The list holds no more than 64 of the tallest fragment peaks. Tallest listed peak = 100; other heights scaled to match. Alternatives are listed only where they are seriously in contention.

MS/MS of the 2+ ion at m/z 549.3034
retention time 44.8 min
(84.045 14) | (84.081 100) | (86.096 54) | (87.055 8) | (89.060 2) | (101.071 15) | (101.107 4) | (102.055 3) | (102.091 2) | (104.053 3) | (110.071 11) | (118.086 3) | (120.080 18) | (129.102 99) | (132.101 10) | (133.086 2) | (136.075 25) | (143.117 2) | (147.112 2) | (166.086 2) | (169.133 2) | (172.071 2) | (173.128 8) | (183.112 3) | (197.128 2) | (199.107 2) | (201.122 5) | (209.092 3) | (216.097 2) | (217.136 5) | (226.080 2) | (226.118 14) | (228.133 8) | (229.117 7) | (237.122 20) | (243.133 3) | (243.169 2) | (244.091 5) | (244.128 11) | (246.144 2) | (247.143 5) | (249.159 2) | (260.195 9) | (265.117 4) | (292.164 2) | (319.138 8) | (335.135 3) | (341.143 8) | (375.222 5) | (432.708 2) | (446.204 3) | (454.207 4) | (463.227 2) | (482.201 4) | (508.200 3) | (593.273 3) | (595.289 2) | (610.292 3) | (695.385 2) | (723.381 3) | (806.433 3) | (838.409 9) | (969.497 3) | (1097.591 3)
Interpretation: KYGNFIDKL
How sure: 99%
PTMs: none; Intensity explained: 49%; Protein: GTP-binding protein 10 (GTPBP10, A4D1E9); Position in protein: 11-19; Taxon: Homo sapiens; Neutral mass: 1096.592 Da; Stretches of unproven order: G3-N4
Fragment annotation: y1 at 132.10, y2 at 260.20, y3 at 375.22, y7 at 806.43, y8 at 969.50, b2 at 292.16, b4 at 463.23, b5 at 610.29, b6 at 723.38, b7 at 838.41, y2-NH3 at 243.17, b4-NH3 at 446.20, b5-NH3 at 593.27, a1 at 101.11, a6 at 695.39, precursor at 1097.59, internal GNF at 319.14, internal YGN at 335.14, internal YGNF at 482.20, imm. K-NH3 at 84.08, imm. L/I at 86.10, imm. N at 87.06, imm. F at 120.08, imm. Y at 136.08

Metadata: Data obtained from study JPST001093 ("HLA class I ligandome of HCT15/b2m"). The sample comes from Homo sapiens. Immunopeptidomics study profiling the HLA class I ligandome (peptides presented by HLA class I) of the colorectal cancer cell line HCT15 carrying beta-2-microglobulin (HCT15/b2m). HLA class I complexes were immunoprecipitated with the W6/32 antibody and the eluted peptides analysed by LC-MS/MS; a single run is deposited. Prep note: protease digestion skipped. The spectra were recorded on Q Exactive.